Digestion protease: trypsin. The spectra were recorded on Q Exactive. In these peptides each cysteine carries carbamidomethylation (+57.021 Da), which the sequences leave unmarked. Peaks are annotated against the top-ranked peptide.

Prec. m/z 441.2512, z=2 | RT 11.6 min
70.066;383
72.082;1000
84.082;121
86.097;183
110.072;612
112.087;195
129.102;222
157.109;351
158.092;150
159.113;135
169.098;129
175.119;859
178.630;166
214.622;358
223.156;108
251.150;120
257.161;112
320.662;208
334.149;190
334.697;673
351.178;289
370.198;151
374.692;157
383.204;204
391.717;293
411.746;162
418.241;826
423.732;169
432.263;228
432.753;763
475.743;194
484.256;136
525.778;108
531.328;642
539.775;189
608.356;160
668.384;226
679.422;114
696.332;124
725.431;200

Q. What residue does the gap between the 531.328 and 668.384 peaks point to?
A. Gap of 137.056 observed, consistent with residue mass 137.059 for histidine (H).

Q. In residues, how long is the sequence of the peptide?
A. 8 residues in total.

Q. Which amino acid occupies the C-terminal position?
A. That is arginine (R).

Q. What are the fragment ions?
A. y1 +R 175.119 | y4 +GSV 418.241 | y5 +L 531.328 | y6 +H 668.384 | y6^2+ 334.697 | y7^2+ +N 391.717 | b3 +VNH 351.178 | y1-H2O 157.109 | y1-NH3 158.092 | y2-NH3 257.161 | y7-NH3^2+ 383.204 | b3-NH3 334.149 | int(HL-CO) 223.156 | int(HL) 251.150 | imm V 72.082 | imm L/I 86.097 | imm H 110.072 | imm R-NH3 112.087

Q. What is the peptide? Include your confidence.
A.
1) VNHLGSVR: 0.99

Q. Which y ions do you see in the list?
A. y1, y4, y5, y6 and y7.

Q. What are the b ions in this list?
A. b3.